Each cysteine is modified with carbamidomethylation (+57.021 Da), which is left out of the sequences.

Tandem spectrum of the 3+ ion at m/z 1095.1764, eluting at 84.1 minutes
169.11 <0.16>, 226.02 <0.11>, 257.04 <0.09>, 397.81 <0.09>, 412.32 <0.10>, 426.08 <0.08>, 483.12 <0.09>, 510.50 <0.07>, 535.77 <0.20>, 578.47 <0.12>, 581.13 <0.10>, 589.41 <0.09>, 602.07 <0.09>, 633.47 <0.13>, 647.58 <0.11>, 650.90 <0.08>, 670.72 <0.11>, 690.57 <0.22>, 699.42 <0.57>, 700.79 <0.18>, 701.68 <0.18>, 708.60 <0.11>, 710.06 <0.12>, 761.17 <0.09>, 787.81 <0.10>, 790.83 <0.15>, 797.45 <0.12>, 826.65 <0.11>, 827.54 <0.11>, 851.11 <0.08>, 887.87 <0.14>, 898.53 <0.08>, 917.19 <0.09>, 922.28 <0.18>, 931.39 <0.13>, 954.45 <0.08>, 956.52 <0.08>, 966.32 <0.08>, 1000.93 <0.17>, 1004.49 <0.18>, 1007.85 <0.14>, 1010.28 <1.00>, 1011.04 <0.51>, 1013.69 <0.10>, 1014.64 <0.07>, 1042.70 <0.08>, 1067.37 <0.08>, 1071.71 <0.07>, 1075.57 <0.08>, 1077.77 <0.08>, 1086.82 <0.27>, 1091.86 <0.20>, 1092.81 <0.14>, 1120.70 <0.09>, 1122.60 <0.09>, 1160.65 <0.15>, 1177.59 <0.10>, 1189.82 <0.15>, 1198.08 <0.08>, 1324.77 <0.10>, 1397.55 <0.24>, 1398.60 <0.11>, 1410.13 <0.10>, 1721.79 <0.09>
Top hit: AGQPPWQSLPWQGEAGPVPDDGDKHGPEISM
Match probability: 90%
Elemental formula: C145H211N39O47S
Calculated mass: 3282.5040 Da
Intensity explained: 33%
Bond coverage: 11 of 30
Source protein: Uncharacterized protein (KEC54_21735, A0A2N9ALQ9)
Species: Methylorubrum extorquens
Observed mass: 3282.507 Da
Order taken from the database: G2-Q3, P4-Q12, G13-E14, A15-G16, P17-V18, K24-H25, G26-M31
What each peak is: b3 = 257.04, y10^2+ = 535.77, y6 = 633.47, y12^2+ = 650.90, y13^2+ = 699.42, y15^2+ = 797.45, y8 = 898.53, y19^2+ = 954.45, y28^3+ = 1010.28, y9 = 1013.69, y9 iso1 = 1014.64, y30^3+ = 1071.71, y13 = 1397.55, y13 iso1 = 1398.60, y17 = 1721.79

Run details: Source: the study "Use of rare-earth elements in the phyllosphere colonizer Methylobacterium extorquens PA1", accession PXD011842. Sample organism: Methylorubrum extorquens PA1. The proteins were cleaved with trypsin. Spectra from Orbitrap Fusion, fragmentation method HCD. Low-resolution MS/MS; allow 0.5 m/z on fragment masses.